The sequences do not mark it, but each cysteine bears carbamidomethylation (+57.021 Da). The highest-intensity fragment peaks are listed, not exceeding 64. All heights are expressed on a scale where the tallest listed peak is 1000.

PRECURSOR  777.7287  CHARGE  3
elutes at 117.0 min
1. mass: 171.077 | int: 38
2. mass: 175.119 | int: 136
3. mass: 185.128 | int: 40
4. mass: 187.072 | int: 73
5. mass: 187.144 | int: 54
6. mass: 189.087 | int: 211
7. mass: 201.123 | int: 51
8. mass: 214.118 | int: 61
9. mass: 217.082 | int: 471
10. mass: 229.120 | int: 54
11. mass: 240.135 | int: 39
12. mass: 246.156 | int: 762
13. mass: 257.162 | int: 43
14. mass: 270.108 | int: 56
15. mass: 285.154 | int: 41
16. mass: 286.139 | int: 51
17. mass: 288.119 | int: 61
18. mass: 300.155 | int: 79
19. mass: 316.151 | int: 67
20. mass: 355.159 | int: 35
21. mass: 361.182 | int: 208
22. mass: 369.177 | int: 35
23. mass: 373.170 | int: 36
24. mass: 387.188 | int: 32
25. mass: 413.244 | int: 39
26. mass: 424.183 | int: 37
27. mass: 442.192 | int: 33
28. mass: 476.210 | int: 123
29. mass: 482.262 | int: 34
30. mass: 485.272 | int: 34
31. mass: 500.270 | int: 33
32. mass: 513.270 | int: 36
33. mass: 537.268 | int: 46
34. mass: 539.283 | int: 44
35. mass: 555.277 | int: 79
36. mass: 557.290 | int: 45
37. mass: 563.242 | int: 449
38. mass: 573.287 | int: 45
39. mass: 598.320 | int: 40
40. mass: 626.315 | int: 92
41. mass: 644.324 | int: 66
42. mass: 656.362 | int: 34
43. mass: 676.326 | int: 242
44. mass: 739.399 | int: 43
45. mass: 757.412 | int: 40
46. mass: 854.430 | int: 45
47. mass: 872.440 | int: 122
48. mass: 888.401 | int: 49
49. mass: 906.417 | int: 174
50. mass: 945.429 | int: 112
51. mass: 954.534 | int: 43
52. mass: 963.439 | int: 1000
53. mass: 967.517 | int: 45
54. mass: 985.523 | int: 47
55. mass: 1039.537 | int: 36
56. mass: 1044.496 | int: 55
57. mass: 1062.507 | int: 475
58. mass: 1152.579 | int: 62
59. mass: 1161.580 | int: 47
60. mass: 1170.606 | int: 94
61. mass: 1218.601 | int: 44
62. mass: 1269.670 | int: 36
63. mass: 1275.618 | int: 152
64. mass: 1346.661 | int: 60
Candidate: SEVGSLALDLAGGVVGETLSDDAR
Posterior probability: 75%
Close rivals: SEVGSLAIDLAGGVVGETLSDDAR (25%)
Precursor neutral mass: 2330.164 Da
Matched peaks (first sequence):
  175.12 y1
  185.13 internal LA
  187.07 internal GE
  189.09 a2
  201.12 internal SL
  214.12 internal GGV
  217.08 b2
  229.12 internal EV
  246.16 y2
  270.11 internal GET-H2O
  285.15 internal AGGV
  286.14 internal EVG
  288.12 internal GET
  300.16 internal ALD
  316.15 b3
  355.16 b4-H2O
  361.18 y3
  373.17 b4
  387.19 internal VGET
  442.19 b5-H2O
  476.21 y4
  555.28 b6-H2O
  563.24 y5
  573.29 b6
  626.32 b7-H2O
  644.32 b7
  676.33 y6
  739.40 b8-H2O
  757.41 b8
  854.43 b9-H2O
  872.44 b9
  888.40 y8-H2O
  906.42 y8
  945.43 y9-H2O
  963.44 y9
  967.52 b10-H2O
  985.52 b10
  1044.50 y10-H2O
  1062.51 y10
  1161.58 y11
  1170.61 b13
  1218.60 y12
  1269.67 b14
  1275.62 y13
  1346.66 y14

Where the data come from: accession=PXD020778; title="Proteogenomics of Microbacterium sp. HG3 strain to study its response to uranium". This sample is of Microbacterium sp. origin. The proteins underwent trypsin digestion. Instrument of acquisition: Q Exactive HF.